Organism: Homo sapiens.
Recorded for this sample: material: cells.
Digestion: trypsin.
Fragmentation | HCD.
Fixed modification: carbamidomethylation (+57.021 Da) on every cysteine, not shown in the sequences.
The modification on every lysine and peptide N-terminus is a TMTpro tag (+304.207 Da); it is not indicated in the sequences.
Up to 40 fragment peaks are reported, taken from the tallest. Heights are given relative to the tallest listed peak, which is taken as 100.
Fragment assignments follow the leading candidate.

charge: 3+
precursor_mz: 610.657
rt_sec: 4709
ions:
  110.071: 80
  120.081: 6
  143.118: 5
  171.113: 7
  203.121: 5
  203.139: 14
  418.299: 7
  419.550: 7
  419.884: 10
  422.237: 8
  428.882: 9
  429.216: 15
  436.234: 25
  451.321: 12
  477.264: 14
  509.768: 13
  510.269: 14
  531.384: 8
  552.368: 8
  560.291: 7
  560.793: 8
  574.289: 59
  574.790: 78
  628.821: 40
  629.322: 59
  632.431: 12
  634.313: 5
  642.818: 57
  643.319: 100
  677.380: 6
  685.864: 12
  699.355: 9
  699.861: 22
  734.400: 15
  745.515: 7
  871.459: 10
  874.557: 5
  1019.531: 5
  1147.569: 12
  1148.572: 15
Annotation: imm(H) = 110.071 | imm(F) = 120.081 | y(2) = 203.139 | b(6)++ = 436.234 | b(2) = 477.264 | b(7)++ = 509.768 | b(7)++ iso1 = 510.269 | b(8)++ = 574.289 | b(8)++ iso1 = 574.790 | b(9)++ = 642.818 | b(4) = 677.380 | b(10)++ = 699.355 | b(5) = 734.400 | b(6) = 871.459 | b(8) = 1147.569 | b(8) iso1 = 1148.572
Likeliest peptide: GDLSGHFEHLMVAL - 99%
Formula: C76[13C]7H129N19[15N]2O23S
Matched intensity: 53%
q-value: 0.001
Protein match: Annexin A3 (ANXA3, P12429)
Species: Homo sapiens
Neutral mass: 1828.949 Da
Order not shown by the fragments: G1-D2, L3-S4, M11-V12, A13-L14